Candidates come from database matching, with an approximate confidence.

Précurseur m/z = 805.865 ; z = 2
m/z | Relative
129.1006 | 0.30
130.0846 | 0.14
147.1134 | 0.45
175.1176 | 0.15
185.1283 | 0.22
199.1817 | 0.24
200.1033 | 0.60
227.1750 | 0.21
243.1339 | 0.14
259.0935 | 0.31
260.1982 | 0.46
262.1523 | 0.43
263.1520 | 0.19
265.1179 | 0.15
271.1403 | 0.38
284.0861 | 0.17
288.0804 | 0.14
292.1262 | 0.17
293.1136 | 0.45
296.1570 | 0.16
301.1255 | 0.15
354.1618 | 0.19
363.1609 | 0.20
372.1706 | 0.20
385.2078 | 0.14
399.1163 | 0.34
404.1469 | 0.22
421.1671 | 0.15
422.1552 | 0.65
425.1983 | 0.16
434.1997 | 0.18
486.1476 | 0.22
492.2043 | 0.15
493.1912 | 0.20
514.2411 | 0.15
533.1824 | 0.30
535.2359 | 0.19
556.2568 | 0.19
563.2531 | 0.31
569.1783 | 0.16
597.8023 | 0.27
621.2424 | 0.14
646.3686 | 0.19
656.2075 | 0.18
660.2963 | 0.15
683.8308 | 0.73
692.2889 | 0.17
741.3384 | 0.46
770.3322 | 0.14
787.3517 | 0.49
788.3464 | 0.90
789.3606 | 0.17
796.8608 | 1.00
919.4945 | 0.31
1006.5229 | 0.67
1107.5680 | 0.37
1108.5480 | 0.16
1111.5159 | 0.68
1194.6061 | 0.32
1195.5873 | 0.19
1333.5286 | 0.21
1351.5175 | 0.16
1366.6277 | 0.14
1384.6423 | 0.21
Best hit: EN[Deamidated]GDSTSLC[Carbamidomethyl]KEELK, probability 0.99
Mods: deamidation on N2 and carbamidomethylation on C9
Formula: C64H107N17O29S
Calculated mass: 1609.7141 Da
Share of listed intensity explained: 39%
Backbone bonds with an ion: 9 of 13
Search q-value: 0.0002
Precursor neutral mass: 1609.715 Da
Residues whose order the peaks leave open: G3-D4, L8-C9, K10-E12
Labelled peaks: 129.1006 (y1-H2O+), 130.0846 (y1-NH3+), 147.1134 (y1+), 260.1982 (y2+), 284.0861 (b3-H2O+), 288.0804 (internal N[Deamidated]GD), 399.1163 (b4-H2O+), 486.1476 (b5-H2O+), 597.8023 (y10++), 646.3686 (y5+), 683.8308 (y12++), 741.3384 (y13++), 796.8608 (p-H2O++), 919.4945 (y7+), 1006.5229 (y8+), 1107.5680 (y9+), 1194.6061 (y10+), 1333.5286 (b12-H2O+), 1351.5175 (b12+), 1366.6277 (y12+)

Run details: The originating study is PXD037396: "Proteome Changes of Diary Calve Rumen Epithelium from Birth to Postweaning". Source species: Bos taurus. Experimental condition: strain: Holstein; material: rumen epithelium. The sample was digested using trypsin. Spectra from Q Exactive HF, fragmentation method HCD.